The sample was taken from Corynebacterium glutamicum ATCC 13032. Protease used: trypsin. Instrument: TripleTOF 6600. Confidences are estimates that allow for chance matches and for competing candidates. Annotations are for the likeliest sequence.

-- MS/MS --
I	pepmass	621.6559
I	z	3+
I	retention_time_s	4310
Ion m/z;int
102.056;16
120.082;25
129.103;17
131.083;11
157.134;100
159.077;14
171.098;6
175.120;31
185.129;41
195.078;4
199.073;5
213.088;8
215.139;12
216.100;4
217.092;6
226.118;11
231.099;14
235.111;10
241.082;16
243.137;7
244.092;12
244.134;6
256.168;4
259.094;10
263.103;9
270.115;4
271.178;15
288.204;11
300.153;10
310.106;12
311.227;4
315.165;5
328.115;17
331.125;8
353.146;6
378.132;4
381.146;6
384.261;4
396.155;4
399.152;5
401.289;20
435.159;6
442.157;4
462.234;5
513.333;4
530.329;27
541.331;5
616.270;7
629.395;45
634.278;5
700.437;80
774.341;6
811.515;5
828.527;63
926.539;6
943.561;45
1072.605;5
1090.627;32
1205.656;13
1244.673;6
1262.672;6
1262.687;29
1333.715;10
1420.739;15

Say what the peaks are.
  102.056 imm. E
  120.082 imm. F
  131.083 internal-SA-CO
  157.134 a2
  159.077 internal-SA
  175.120 y1
  185.129 b2
  216.100 internal-SAG
  231.099 internal-EE-CO
  241.082 internal-EE-H2O
  244.092 internal-AGD
  259.094 internal-EE
  263.103 internal-DF
  271.178 y2-NH3
  288.204 y2
  300.153 internal-AVE
  315.165 internal-DKA
  331.125 internal-SAGD
  378.132 internal-DFD
  384.261 y3-NH3
  401.289 y3
  462.234 internal-FDKA
  530.329 y4
  629.395 y5
  700.437 y6
  811.515 y7-NH3
  828.527 y7
  926.539 y8-NH3
  943.561 y8
  1072.605 y9-H2O
  1090.627 y9
  1205.656 y10
  1244.673 y11-H2O
  1262.672 y11
  1333.715 y12
  1420.739 y13

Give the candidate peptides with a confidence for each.
ALEESAGDFDKAVEILR
Assignment confidence: 99%

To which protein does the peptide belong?
Elongation factor Ts (tsf, Q8NP02), residues 26 to 42.

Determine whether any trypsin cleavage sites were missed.
Missed cleavage count: 1; located after K11.

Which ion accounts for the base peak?
The peak at m/z 157.134 is a2: the first 2 residues (AL), charge 1+, minus CO.

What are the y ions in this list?
y1, y2, y3, y4, y5, y6, y7, y8, y9, y10, y11, y12 and y13.